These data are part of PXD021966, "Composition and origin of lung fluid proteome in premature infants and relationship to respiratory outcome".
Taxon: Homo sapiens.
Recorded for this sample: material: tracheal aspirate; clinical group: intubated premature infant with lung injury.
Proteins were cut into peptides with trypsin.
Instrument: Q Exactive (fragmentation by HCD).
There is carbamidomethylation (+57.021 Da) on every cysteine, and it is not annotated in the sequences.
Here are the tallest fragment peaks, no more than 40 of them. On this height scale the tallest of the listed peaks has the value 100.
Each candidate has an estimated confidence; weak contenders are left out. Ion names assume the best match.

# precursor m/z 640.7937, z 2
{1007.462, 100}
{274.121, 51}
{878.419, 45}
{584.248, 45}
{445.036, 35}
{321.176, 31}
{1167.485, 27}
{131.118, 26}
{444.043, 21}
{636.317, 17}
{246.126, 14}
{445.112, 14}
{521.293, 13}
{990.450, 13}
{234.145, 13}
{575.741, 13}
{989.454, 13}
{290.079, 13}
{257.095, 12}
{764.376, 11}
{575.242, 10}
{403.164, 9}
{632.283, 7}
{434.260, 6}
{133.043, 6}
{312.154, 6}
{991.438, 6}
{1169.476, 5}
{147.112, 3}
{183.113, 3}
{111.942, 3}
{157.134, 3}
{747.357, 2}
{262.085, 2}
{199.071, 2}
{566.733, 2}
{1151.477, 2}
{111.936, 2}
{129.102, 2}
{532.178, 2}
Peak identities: [(129.102, "y1-H2O"), (133.043, "imm C(cam)"), (147.112, "y1"), (234.145, "y2"), (246.126, "a2"), (262.085, "int(CE-CO)"), (274.121, "b2"), (290.079, "int(CE)"), (321.176, "y3"), (403.164, "b3"), (434.260, "y4"), (521.293, "y5"), (532.178, "int(CENQ)"), (575.242, "y10-H2O(2+)"), (575.741, "y10-NH3(2+)"), (584.248, "y10(2+)"), (632.283, "p-NH3(2+)"), (636.317, "y6"), (747.357, "y7-NH3"), (764.376, "y7"), (878.419, "y8"), (989.454, "y9-H2O"), (990.450, "y9-H2O M+1"), (1007.462, "y9"), (1167.485, "y10")]
Best match: ICENQDSISSK (0.99)
Modified residues: only the fixed ones
Matched intensity: 77%
Bond coverage: 10 of 10
Source protein: Albumin (ALB, P02768)
Position in protein: 288-298
Protein's organism: Homo sapiens
Cleavage: one end was not made by the enzyme